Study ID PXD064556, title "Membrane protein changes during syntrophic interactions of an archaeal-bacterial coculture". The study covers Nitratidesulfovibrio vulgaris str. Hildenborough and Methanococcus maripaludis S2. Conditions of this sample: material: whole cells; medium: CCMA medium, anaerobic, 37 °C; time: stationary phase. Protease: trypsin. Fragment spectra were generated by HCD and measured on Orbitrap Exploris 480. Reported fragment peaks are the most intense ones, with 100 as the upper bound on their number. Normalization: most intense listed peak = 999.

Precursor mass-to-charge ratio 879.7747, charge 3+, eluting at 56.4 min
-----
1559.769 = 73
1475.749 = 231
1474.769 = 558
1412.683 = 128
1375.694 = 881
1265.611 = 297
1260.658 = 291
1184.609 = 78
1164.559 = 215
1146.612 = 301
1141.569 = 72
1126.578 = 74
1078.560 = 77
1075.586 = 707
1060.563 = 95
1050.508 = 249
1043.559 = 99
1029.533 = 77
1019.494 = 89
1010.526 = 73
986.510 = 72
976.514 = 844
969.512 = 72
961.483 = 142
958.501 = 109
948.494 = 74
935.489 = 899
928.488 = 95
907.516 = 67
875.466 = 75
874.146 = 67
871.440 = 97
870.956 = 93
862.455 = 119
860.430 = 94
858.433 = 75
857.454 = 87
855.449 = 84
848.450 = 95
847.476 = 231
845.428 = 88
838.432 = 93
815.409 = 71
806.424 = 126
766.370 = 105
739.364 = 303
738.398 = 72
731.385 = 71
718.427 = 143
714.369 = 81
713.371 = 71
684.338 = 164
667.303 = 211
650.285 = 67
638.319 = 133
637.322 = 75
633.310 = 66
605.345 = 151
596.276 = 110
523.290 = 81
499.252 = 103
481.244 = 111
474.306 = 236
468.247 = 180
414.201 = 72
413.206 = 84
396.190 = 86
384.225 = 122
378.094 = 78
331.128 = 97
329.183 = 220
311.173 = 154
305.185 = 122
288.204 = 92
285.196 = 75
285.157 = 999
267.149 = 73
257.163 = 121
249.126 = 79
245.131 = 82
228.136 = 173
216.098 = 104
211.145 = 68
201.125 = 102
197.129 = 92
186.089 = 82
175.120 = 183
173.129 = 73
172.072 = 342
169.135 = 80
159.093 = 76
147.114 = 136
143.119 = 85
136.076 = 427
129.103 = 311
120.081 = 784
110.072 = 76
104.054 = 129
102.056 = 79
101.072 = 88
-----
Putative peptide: INTLASMFTVFFTNDPVTDFASAK
ID confidence: 99%
Theoretical neutral mass: 2636.2832 Da; Explained intensity: 34%; Cleavages seen: 16 of 23; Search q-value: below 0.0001; Protein: Glutamate-1-semialdehyde 2,1-aminomutase (hemL, Q725I1); Species: Nitratidesulfovibrio vulgaris; Measured neutral mass: 2636.302 Da
What each peak is:
imm(M): 104.054
imm(F): 120.081
y1-H2O: 129.103
y1: 147.114
y2-NH3: 201.125
b2: 228.136
y3: 305.185
b3-H2O: 311.173
b3: 329.183
internal TND: 331.128
internal DPVT: 413.206
y9++: 468.247
y5: 523.290
y12++: 633.310
y6: 638.319
b7-H2O: 713.371
b7: 731.385
y7: 739.364
y8: 838.432
b8-H2O: 860.430
y16-H2O++: 871.440
y9: 935.489
b9-H2O: 961.483
y18++: 1019.494
y10: 1050.508
b10-H2O: 1060.563
b10: 1078.560
y11: 1164.559
y12: 1265.611
y13: 1412.683
y14: 1559.769
Probably co-isolated: NGLVDNAVEELMSVLR (2+, m/z 879.96): b2 172.072, y1 175.120, b3 285.157, y2 288.204, b4 384.225, y4 474.306, b5 499.252, y5 605.345, b7 684.338, y7 847.476, y8 976.514, y9 1075.586, y12 1375.694, y13 1474.769